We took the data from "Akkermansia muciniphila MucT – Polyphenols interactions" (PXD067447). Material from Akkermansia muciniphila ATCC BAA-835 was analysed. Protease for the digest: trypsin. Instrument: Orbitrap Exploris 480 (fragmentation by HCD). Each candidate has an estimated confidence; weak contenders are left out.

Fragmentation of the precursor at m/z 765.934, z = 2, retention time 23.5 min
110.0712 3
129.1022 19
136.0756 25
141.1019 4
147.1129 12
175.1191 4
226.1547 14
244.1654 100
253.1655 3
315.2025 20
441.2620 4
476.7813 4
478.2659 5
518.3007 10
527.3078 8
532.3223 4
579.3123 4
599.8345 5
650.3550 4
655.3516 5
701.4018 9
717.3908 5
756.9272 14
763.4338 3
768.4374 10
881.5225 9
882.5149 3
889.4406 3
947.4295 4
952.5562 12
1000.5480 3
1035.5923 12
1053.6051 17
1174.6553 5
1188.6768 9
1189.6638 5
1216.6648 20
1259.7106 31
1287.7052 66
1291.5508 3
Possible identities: {"IRQQEILATYAPK": "confident, 99%"}
Chemical formula: C69H115N19O20
Calculated mass: 1529.8566 Da
Source protein: Methionyl-tRNA formyltransferase (fmt, B2UQR9)
Protein positions: 190-202
Species: Akkermansia muciniphila
Measured neutral mass: 1529.853 Da
Residues the ladder does not order: I1-E5
Matched peaks:
110.0712 3 ?
129.1022 19 y1-18
136.0756 25 imm(Y)
141.1019 4 ?
147.1129 12 y1
175.1191 4 ?
226.1547 14 y2-18
244.1654 100 y2
253.1655 3 b2-17
315.2025 20 y3
441.2620 4 b7^2+
476.7813 4 b8^2+
478.2659 5 y4
518.3007 10 b9-18^2+
527.3078 8 b9^2+
532.3223 4 ?
579.3123 4 y5
599.8345 5 b10-18^2+
650.3550 4 y6
655.3516 5 b5
701.4018 9 ?
717.3908 5 ?
756.9272 14 parent-18^2+
763.4338 3 y7
768.4374 10 b6
881.5225 9 b7
882.5149 3 ?
889.4406 3 ?
947.4295 4 ?
952.5562 12 b8
1000.5480 3 ?
1035.5923 12 b9-18
1053.6051 17 b9
1174.6553 5 ?
1188.6768 9 a10
1189.6638 5 ?
1216.6648 20 b10
1259.7106 31 a11
1287.7052 66 b11
1291.5508 3 ?